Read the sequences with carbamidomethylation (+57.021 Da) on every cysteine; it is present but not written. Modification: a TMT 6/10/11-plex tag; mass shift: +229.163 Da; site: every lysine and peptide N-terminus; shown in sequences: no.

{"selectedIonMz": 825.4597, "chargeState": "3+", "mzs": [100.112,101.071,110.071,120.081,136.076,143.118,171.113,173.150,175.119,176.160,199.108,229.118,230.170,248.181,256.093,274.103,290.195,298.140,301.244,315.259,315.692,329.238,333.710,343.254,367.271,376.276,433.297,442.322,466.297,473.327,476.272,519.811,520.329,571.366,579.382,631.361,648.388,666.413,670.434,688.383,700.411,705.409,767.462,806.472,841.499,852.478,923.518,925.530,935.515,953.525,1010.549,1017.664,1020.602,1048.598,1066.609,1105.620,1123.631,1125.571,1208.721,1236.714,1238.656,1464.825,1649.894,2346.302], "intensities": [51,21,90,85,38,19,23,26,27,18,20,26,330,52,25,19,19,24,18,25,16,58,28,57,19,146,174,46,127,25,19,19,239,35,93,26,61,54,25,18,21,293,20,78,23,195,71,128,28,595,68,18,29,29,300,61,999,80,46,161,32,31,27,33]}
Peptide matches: {"VHLSTGELGIIDSAFGQSGK": "near certain"}
Mods: only the fixed ones | Formula: C104[13C]8H182N26[15N]2O34 | Calculated mass: 2473.3582 Da | Precursor error: -0.4 ppm | Intensity explained: 88% | Backbone bonds with an ion: 18 of 19 | Protein's organism: Homo sapiens | Neutral mass: 2473.357 Da
Interpreted peaks: immonium Q = 101.07, immonium H = 110.07, immonium F = 120.08, int LG-CO = 143.12, int LG = 171.11, int ID = 229.12, whole tag = 230.17, int DSA-H2O = 256.09, int DSA = 274.10, b3²⁺ = 290.20, a1 = 301.24, y4-H2O²⁺ = 315.69, b1 = 329.24, b4²⁺ = 333.71, y1 = 376.28, y2 = 433.30, b2 = 466.30, y3 = 520.33, b3 = 579.38, y4-NH3 = 631.36, y4 = 648.39, b4 = 666.41, y5-NH3 = 688.38, y5 = 705.41, b5 = 767.46, b6-H2O = 806.47, y6 = 852.48, y7 = 923.52, a7 = 925.53, b7-H2O = 935.52, b7 = 953.53, y8 = 1010.55, b8-H2O = 1048.60, b8 = 1066.61, b9-H2O = 1105.62, b9 = 1123.63, y9 = 1125.57, a10 = 1208.72, b10 = 1236.71, y10 = 1238.66, b12 = 1464.83

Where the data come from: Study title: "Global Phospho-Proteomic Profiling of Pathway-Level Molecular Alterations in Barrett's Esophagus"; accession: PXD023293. Taxon: Homo sapiens. Sample details: material: esophageal biopsy; multiplexed: Barrett's esophagus, paired adjacent normal and non-Barrett's control biopsies. Protease used: trypsin. The data come from Q Exactive HF-X. Processing: isotope clusters collapsed and converted to charge 1; other peaks left as measured.